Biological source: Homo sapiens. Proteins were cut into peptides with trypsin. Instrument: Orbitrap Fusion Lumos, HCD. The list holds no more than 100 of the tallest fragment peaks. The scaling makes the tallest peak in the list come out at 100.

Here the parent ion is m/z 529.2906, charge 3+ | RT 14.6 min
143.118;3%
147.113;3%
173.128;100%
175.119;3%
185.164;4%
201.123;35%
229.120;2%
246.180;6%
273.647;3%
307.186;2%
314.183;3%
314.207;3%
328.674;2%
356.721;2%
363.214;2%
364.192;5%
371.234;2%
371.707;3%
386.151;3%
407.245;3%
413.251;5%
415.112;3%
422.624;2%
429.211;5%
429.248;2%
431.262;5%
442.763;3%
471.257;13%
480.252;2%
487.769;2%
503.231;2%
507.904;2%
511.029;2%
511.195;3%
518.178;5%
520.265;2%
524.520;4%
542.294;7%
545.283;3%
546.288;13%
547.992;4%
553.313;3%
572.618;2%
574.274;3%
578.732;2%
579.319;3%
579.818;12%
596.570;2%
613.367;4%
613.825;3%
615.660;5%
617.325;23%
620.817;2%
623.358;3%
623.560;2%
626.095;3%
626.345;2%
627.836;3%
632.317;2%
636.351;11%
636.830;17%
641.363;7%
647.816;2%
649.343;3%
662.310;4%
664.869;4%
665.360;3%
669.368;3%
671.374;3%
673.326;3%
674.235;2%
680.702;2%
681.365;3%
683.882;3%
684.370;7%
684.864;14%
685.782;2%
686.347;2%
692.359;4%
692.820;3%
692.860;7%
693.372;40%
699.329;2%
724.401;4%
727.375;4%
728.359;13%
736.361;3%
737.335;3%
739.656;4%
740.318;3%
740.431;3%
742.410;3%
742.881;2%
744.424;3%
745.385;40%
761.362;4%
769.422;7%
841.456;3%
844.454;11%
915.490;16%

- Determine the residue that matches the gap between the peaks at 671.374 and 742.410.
  Taking the difference yields 71.036, in agreement with alanine (A), residue mass 71.037.

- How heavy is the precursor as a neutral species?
  1584.850 Da, the result of (m/z minus 1.00728) times 3.

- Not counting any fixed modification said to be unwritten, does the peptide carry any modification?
  Yes. Modification list: a diglycine remnant of ubiquitin on K5.

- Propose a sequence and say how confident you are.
  TVLDK(gg)AVQADGQVK (prob. 0.99)

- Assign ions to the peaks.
  147.11 [y_1+], 173.13 [a_2+], 201.12 [b_2+], 229.12 [internal LD], 246.18 [y_2+], 273.65 [y_5++], 314.18 [internal K(gg)A], 314.21 [b_3+], 364.19 [y_7-H2O++], 371.71 [b_6++], 413.25 [y_4-H2O+], 429.21 [internal DK(gg)A], 431.26 [y_4+], 471.26 [internal LDK(gg)], 542.29 [internal LDK(gg)A], 546.29 [y_5+], 579.32 [y_10++], 617.33 [y_6+], 636.83 [y_11++], 671.37 [b_5+], 684.37 [y_12-H2O++], 684.86 [y_12-NH3++], 693.37 [y_12++], 724.40 [b_6-H2O+], 727.38 [y_7-H2O+], 728.36 [y_7-NH3+], 742.41 [b_6+], 745.39 [y_7+], 844.45 [y_8+], 915.49 [y_9+]

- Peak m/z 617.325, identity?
  The ion observed at m/z 617.325 is y_6+. It represents the last 6 residues (ADGQVK), charge 1+.

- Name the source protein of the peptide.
  Programmed cell death 6-interacting protein (PDCD6IP, Q8WUM4), residues 497 to 510.

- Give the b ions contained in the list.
  b2, b3, b5 and b6.